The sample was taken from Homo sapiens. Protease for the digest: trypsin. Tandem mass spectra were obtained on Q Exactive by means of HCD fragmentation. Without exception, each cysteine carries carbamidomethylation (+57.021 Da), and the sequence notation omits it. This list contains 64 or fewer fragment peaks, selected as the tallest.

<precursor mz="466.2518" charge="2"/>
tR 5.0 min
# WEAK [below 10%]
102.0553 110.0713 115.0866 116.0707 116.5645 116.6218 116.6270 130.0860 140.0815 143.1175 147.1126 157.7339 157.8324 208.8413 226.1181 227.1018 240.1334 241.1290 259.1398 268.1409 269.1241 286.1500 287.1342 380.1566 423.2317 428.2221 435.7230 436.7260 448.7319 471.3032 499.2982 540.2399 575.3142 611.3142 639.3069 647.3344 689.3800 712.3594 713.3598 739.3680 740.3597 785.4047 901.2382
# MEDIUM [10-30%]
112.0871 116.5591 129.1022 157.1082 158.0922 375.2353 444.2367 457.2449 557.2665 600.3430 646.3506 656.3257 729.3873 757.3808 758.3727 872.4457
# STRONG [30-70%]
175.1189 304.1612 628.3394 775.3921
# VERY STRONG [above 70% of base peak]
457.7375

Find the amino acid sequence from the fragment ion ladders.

The 2+ precursor ion, m/z 466.2518, has neutral mass 930.489 Da.

y ions: C-terminus first, starting mass water plus a proton (19.018):
y1 175.1189: +156.1011 = R
y3 375.2353: +200.1164 = possibly L/I + S, or T + V (order not shown)
y5 575.3142: +200.0789 = possibly A + E (order not shown)
y6 646.3506: +71.0364 = A
y7 775.3921: +129.0415 = E
Spacing between the final y ion and MH+: 156.10 = R

b fragments, read from the N-terminus, starting with one proton (1.007):
b2 286.1500: +285.1427 = possibly E + R, or V + W (order not shown)
b4 428.2221: +142.0721 = perhaps A + A
b5 557.2665: +129.0444 = E
b7 757.3808: +200.1143 = possibly L/I + S, or T + V (order not shown)
From the final b ion to the whole peptide (MH+ minus water): 156.10 = R

Across the two ladders, b 428.2221 to the complement of y 575.3142: 71.03 = A

These steps get as far as REAAE[200.1143 Da]R, leaving the gaps open.

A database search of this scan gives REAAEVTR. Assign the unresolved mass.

- VT: calculated 200.116, observed 200.1143
Calculated mass 930.488 Da; observed 930.489 Da.

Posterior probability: 99%
Assignments: 175.1189 [y1]; 375.2353 [y3]; 575.3142 [y5]; 646.3506 [y6]; 775.3921 [y7]; 286.1500 [b2]; 428.2221 [b4]; 557.2665 [b5]; 757.3808 [b7]; 157.1082 [y1-H2O]; 158.0922 [y1-NH3]; 259.1398 [y2-NH3]; 628.3394 [y6-H2O]; 758.3727 [y7-NH3]; 268.1409 [b2-H2O]; 269.1241 [b2-NH3]; 540.2399 [b5-NH3]; 639.3069 [b6-NH3]; 739.3680 [b7-H2O]; 740.3597 [b7-NH3]; 729.3873 [a7]; 457.2449 [p-H2O^2]; 457.7375 [p-NH3^2]; 102.0553 [Imm-E]; 112.0871 [Imm-R-NH3]